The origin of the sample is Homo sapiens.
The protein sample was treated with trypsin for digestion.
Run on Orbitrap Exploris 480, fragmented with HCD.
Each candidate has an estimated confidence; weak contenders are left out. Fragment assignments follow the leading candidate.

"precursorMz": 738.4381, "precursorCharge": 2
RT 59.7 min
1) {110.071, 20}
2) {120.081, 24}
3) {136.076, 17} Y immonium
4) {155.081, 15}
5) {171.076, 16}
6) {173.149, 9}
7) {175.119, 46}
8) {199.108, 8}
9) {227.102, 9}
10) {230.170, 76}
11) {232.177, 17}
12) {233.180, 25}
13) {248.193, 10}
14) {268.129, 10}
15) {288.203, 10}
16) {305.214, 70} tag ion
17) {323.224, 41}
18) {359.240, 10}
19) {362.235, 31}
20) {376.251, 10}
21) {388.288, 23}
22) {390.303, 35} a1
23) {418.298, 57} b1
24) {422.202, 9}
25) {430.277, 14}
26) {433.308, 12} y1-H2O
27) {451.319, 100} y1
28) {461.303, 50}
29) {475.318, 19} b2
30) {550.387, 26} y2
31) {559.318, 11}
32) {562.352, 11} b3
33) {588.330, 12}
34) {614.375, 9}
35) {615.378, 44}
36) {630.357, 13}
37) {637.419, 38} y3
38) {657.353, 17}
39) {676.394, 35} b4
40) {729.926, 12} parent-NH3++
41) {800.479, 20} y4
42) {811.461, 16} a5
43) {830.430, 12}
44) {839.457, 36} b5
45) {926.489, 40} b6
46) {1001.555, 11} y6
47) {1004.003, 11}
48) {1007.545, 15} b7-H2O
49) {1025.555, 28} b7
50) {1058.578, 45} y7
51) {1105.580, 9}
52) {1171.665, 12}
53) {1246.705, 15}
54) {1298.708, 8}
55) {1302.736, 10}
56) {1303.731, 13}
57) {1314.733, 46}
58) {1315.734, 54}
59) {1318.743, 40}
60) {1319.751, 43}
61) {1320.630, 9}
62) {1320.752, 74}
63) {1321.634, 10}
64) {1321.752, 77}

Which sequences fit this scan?
[TMTpro]-IGSNYSVK[TMTpro]
Assignment confidence: almost certain, 99%
Close rivals: nothing close

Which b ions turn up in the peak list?
b1, b2, b3, b4, b5, b6 and b7.

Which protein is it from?
Sulfide:quinone oxidoreductase, mitochondrial (SQOR, Q9Y6N5), residues 166 to 173.

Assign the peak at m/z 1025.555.
m/z 1025.555, ion b7, the first 7 residues (IGSNYSV), charge 1+.

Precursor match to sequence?
Calculated m/z: 738.4393; error: -1.6 ppm.